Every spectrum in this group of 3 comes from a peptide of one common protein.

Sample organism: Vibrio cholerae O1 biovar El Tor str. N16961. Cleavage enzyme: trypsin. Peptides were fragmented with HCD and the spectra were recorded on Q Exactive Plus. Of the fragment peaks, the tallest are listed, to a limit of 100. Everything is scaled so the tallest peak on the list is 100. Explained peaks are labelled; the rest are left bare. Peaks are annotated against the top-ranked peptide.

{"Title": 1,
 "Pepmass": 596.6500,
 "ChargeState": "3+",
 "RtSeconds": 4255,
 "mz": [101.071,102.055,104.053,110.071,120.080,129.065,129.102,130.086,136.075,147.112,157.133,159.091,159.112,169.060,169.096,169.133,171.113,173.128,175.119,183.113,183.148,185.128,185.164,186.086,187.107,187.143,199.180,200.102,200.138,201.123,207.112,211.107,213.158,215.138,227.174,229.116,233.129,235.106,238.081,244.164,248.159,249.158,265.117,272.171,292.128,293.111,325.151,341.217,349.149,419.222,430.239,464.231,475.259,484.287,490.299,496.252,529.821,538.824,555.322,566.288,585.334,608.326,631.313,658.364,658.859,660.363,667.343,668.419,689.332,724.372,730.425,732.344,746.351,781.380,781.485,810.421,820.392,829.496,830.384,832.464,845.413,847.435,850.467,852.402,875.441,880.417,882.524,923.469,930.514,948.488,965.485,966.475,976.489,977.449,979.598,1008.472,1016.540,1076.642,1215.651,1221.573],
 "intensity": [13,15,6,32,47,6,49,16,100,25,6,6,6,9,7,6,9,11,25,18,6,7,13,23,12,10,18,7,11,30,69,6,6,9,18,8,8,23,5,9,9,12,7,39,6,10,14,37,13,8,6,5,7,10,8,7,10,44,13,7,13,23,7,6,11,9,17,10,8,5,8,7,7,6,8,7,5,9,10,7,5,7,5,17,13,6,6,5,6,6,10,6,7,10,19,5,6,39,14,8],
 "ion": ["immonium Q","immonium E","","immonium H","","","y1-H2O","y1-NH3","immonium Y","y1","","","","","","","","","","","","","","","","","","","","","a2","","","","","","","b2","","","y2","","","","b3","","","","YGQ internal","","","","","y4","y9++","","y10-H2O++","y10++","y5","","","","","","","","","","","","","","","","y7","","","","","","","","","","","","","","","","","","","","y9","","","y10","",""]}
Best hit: AYGQYEPPTLLAHVTK (confident, 99%)

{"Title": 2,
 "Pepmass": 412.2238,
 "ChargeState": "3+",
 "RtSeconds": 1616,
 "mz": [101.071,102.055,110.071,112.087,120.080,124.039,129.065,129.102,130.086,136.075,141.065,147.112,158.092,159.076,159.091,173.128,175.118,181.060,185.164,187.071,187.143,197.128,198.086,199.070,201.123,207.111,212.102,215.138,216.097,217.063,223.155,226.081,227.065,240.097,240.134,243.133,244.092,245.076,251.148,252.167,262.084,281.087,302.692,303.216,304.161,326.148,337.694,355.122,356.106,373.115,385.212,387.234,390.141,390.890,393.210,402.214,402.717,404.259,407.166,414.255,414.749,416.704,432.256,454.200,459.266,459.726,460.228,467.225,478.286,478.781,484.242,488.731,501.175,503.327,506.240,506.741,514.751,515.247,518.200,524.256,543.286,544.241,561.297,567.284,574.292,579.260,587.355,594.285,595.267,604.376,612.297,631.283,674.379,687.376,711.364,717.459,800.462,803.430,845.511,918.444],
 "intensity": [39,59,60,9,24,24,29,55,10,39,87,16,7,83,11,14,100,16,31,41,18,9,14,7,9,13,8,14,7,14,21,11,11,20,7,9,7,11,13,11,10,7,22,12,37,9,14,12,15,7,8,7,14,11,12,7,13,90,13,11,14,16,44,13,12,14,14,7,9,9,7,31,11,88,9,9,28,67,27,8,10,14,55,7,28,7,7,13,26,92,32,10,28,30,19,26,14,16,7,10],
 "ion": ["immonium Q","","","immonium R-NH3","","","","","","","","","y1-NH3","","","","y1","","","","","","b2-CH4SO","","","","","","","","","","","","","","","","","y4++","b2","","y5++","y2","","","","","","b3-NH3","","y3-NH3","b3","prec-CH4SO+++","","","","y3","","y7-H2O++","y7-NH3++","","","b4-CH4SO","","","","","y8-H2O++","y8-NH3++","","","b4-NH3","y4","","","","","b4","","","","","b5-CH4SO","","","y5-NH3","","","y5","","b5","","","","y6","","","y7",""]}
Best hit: M[Oxidation]NQQLTVTKR (confident, 99%)

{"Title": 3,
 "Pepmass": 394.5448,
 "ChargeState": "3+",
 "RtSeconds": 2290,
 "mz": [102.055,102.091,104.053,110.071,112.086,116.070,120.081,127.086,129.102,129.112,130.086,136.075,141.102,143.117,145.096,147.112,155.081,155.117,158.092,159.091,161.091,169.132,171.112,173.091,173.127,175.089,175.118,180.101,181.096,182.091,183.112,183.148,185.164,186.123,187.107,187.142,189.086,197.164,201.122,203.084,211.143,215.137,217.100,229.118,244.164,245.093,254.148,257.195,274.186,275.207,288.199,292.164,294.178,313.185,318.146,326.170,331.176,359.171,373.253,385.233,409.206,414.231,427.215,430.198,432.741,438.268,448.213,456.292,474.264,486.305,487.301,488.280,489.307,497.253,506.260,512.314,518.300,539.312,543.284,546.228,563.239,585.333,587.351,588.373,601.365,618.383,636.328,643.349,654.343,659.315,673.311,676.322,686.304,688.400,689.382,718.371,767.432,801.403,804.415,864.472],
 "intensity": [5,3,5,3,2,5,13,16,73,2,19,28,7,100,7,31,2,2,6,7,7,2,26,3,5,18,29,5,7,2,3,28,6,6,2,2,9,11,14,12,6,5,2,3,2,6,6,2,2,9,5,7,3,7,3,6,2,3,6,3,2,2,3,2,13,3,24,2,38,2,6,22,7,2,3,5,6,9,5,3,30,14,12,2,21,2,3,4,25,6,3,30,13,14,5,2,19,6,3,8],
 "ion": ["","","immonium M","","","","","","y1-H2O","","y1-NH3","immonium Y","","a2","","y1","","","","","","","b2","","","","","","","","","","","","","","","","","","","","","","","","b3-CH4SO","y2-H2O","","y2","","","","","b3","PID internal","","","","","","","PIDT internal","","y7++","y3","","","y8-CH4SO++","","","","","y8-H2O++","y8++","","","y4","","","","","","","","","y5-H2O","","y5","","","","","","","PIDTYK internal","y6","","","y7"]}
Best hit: GLM[Oxidation]PIDTYKK (confident, 99%)

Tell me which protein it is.
Ribonucleoside-diphosphate reductase (VC_1256, Q9KSK0).

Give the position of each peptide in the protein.
MNQQLTVTKR (1-10), AYGQYEPPTLLAHVTK (93-108), GLMPIDTYKK (576-585).

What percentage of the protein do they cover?
5% coverage, from 36 of 761 residues.